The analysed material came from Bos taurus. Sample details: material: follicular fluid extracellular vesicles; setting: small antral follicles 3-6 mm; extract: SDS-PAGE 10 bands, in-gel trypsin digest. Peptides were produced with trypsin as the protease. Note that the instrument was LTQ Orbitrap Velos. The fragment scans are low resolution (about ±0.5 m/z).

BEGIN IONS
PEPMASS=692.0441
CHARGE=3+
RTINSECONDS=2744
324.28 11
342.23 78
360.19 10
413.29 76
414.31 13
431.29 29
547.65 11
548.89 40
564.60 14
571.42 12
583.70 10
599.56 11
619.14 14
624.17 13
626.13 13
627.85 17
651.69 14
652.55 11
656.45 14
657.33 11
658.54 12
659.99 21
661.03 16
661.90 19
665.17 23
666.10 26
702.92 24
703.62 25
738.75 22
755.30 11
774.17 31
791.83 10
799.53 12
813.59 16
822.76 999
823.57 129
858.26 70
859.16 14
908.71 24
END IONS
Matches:
- [+42.0106]-SETAPAAPAAAPPAEKTPVKK (prob. 0.90)
Formula: C92H152N24O30 | Calculated monoisotopic mass: 2073.1106 Da | Precursor error: -0.1 ppm | Share of listed intensity explained: 64% | Backbone bonds with an ion: 6 of 20 | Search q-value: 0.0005 | Protein: Histone H1.2 (H1-2, P02253) | Position in protein: 2-22 | Protein's organism: Bos taurus | Precursor neutral mass: 2073.110 Da | Stretches of unproven order: S1-E2, P8-K21
Annotated peaks:
822.76  y17++
858.26  y18++
548.89  y17+++
774.17  y16++
431.29  b4
908.71  y19++
702.92  y14++
738.75  y15++